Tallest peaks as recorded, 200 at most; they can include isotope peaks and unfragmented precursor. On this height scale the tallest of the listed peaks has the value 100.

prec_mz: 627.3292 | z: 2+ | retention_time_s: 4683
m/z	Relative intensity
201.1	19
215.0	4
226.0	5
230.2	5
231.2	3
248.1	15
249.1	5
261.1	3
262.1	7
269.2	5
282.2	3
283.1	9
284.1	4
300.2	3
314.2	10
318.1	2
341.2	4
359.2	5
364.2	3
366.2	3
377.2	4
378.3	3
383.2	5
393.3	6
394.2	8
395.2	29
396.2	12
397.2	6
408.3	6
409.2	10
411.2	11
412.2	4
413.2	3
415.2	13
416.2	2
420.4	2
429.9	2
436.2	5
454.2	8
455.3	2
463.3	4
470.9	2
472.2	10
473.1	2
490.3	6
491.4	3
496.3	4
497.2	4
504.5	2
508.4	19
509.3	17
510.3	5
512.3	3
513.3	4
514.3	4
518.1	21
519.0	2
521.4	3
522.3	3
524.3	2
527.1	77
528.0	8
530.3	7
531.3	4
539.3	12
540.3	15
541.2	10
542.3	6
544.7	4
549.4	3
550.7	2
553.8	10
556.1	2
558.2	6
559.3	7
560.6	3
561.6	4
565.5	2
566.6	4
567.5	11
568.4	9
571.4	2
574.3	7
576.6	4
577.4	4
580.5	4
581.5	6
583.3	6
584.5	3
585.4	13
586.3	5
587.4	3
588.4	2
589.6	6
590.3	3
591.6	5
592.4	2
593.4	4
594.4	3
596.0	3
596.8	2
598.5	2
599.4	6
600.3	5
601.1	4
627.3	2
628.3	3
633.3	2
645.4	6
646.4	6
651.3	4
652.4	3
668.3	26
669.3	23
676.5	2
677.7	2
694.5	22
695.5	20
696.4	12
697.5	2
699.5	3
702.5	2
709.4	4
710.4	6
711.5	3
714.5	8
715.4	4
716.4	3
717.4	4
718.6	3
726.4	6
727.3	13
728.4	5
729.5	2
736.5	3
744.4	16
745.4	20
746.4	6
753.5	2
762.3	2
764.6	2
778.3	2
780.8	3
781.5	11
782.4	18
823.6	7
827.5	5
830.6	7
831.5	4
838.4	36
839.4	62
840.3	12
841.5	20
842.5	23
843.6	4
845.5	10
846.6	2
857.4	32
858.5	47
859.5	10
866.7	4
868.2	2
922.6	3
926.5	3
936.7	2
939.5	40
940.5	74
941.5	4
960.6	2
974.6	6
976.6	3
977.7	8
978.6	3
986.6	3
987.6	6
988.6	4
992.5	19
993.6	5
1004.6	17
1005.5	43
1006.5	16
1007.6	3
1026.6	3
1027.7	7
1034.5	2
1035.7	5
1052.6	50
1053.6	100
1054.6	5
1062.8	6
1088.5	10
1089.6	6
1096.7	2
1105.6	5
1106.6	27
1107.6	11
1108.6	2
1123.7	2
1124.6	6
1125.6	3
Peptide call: TVITGIEMFN[Deamidated]K (0.95)
Modifications: deamidation on N10
Theoretical neutral mass: 1252.6373 Da
Share of listed intensity explained: 26%
Backbone bonds with an ion: 8 of 10
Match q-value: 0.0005
Protein match: Elongation factor Tu (tuf, Q600B6)
Position in protein: 262-272
Taxon: Mesomycoplasma hyopneumoniae
Measured neutral mass: 1252.644 Da
Residues whose order the peaks leave open: T1-V2, N10-K11
Peaks accounted for: 201.1 = b2, 262.1 = y2, 314.2 = b3, 409.2 = y3, 415.2 = b4, 416.2 = b4 isotope, 472.2 = b5, 473.1 = b5 isotope, 540.3 = y4, 585.4 = b6, 586.3 = b6 isotope, 651.3 = y5-H2O, 669.3 = y5, 714.5 = b7, 715.4 = b7 isotope, 782.4 = y6, 839.4 = y7, 840.3 = y7 isotope, 845.5 = b8, 846.6 = b8 isotope, 940.5 = y8, 941.5 = y8 isotope, 974.6 = b9-H2O, 992.5 = b9, 993.6 = b9 isotope, 1053.6 = y9, 1054.6 = y9 isotope

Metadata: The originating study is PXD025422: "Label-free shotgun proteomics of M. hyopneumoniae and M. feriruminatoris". Organisms in this study: Mesomycoplasma hyopneumoniae 232 and Mycoplasma feriruminatoris. Experimental condition: strain: 232; material: cells; medium: Hayflick medium without glucose with 0.5% sodium pyruvate; time: 48 h growth. Protease: trypsin. The instrument was LTQ Orbitrap Velos, and the fragmentation method was CID. Expect fragment mass errors of up to 0.5 m/z.